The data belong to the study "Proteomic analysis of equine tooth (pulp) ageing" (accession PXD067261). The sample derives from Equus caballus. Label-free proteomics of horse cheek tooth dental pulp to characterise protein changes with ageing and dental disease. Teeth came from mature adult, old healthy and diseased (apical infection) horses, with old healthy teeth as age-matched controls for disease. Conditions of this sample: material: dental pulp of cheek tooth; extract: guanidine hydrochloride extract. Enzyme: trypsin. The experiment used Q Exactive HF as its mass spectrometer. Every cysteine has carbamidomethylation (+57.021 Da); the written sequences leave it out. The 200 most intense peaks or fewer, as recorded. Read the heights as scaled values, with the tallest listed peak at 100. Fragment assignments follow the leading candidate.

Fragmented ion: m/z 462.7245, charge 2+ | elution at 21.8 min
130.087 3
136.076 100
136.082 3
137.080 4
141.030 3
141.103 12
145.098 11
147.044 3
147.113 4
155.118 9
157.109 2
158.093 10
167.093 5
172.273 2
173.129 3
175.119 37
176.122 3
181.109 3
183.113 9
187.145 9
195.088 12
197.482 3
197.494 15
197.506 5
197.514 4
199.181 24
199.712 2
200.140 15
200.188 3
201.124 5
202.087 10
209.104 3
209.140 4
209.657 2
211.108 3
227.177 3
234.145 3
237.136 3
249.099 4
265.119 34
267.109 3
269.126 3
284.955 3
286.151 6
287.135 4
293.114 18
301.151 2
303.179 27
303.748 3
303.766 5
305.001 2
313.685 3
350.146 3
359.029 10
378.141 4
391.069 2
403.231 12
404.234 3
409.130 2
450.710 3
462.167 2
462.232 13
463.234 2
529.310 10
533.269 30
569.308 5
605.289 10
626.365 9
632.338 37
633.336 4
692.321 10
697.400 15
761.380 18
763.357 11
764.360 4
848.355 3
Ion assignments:
* 136.076 = imm Y
* 137.080 = imm Y M+1
* 157.109 = y1-H2O
* 158.093 = y1-NH3
* 173.129 = internal-VT-CO
* 175.119 = y1
* 176.122 = y1 M+1
* 183.113 = internal-VT-H2O
* 201.124 = internal-VT
* 265.119 = a2
* 286.151 = y2-NH3
* 293.114 = b2
* 303.179 = y2
* 533.269 = y4
* 632.338 = y5
* 761.380 = y6
Best hit: YEVTEQR, 98%
PTMs: none | Monoisotopic mass: 923.4349 Da | Intensity explained: 50% | Bond coverage: 5 of 6 | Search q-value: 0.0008